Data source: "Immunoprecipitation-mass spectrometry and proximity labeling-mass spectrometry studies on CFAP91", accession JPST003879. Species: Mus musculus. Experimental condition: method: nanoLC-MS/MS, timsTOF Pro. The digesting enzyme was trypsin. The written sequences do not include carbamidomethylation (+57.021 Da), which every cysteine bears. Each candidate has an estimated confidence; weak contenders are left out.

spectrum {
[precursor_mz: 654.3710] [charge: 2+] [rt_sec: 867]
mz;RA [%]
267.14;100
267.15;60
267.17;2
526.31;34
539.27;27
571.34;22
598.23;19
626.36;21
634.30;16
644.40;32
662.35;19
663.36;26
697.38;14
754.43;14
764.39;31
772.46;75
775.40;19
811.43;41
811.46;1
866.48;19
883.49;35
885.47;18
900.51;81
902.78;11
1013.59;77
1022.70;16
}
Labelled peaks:
| m/z | ion |
|---|---|
| 644.40 | y(6) |
| 772.46 | y(7) |
| 900.51 | y(8) |
| 1013.59 | y(9) |
| 883.49 | y(8)-NH3 |
| 267.15 | a(2) |
Candidate: FFIQQVEVLGK
P(correct): 90%
PTMs: none | Chemical formula: C63H98N14O16 | Calculated monoisotopic mass: 1306.7285 Da | Precursor mass error: -0.8 ppm | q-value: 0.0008 | Protein match: Zona pellucida-binding protein 1 (Zpbp, Q62522) | Observed mass: 1306.727 Da | Stretches of unproven order: V6-K11